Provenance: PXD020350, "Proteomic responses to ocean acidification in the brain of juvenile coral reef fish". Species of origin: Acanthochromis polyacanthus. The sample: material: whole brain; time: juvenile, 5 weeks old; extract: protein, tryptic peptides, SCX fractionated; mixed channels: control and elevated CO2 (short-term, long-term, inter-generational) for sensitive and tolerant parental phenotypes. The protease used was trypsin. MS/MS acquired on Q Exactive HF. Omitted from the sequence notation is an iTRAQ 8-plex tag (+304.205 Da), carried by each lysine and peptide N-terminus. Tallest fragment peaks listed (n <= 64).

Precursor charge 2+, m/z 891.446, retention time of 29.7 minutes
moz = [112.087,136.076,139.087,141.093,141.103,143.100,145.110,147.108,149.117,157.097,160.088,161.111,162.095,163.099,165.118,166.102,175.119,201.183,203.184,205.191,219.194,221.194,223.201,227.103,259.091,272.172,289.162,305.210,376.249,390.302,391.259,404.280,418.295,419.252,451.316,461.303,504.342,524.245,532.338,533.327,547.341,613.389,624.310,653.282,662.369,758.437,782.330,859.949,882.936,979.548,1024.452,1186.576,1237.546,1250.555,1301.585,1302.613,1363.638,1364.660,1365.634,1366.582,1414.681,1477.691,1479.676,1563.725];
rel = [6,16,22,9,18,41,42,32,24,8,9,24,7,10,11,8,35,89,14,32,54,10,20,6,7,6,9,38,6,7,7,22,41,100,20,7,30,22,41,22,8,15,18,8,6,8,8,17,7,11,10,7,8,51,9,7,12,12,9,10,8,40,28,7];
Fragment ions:
- 524.245: y4+
- 653.282: y5+
- 782.330: y6+
- 1024.452: y8+
- 1250.555: y10+
- 1363.638: y11+
- 419.252: b1+
- 532.338: b2+
- 758.437: b4+
- 391.259: a1+
- 504.342: a2+
- 882.936: prec-NH3++
- 112.087: imm(R-NH3)
- 305.210: intact tag
Candidates, best first:
1) NLPEIEEEFRSD (confidence 0.99)
Mods: only the fixed ones | Calculated mass: 1780.8786 Da | Explained intensity: 28% | Cleavages seen: 6 of 11 | Protein match: Contactin associated protein 1 (A0A3Q1I2L7) | Protein positions: 1297-1308 | Organism: Acanthochromis polyacanthus